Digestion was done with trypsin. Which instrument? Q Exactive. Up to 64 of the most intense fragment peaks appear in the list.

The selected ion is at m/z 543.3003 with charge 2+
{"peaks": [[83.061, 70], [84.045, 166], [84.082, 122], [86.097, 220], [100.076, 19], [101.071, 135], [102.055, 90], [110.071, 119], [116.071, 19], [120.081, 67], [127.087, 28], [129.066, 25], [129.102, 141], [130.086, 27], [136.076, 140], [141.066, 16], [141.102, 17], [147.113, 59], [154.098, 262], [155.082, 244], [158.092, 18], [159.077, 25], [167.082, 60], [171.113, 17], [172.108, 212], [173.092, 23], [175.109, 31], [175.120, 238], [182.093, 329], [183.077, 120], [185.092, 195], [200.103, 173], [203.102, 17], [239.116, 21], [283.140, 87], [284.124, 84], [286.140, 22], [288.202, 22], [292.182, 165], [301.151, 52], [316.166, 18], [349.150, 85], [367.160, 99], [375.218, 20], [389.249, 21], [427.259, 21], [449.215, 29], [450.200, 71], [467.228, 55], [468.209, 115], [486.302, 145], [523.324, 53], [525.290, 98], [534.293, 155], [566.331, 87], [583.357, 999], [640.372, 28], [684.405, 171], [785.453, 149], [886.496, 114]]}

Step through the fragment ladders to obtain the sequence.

The uncharged mass of the precursor at m/z 543.3003 (2+) is 1084.586 Da.

y ladder, starting at 19.018 for water plus a proton, read from the C-terminus:
y1 175.120: +156.102 = R
y2 288.202: +113.082 = L/I
y3 389.249: +101.047 = T
y4 486.302: +97.053 = P
y5 583.357: +97.055 = P
y6 684.405: +101.048 = T
y7 785.453: +101.048 = T
y8 886.496: +101.043 = T
From the last y ion to the intact peptide (MH+): 199.10 = tentatively A + Q, order unknown

b fragments, read from the N-terminus, starting with one proton (1.007):
b2 200.103: +199.096 = tentatively A + Q, order unknown
b3 301.151: +101.048 = T

Putting the steps together: [gap 199.096]TTTPPTLR. This is not a full sequence. Read L as L or I.

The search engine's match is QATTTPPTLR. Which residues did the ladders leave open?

QA accounts for the 199.096 gap (calc. 199.096).
Total: 1084.588 Da calculated, 1084.586 Da from the precursor.

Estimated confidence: 99%
Fragment ions: 84.045 is imm Q-NH3, 86.097 is imm L/I, 101.071 is a(1), 155.082 is internal-AT-H2O, 158.092 is y(1)-NH3, 172.108 is a(2), 173.092 is internal-AT, 175.109 is internal-TT-CO, 175.120 is y(1), 182.093 is b(2)-H2O, 183.077 is b(2)-NH3, 185.092 is internal-TT-H2O, 200.103 is b(2), 203.102 is internal-TT, 283.140 is b(3)-H2O, 284.124 is b(3)-NH3, 288.202 is y(2), 292.182 is y(5)++, 301.151 is b(3), 389.249 is y(3), 486.302 is y(4), 534.293 is p-H2O++, 566.331 is y(5)-NH3, 583.357 is y(5), 684.405 is y(6), 785.453 is y(7), 886.496 is y(8)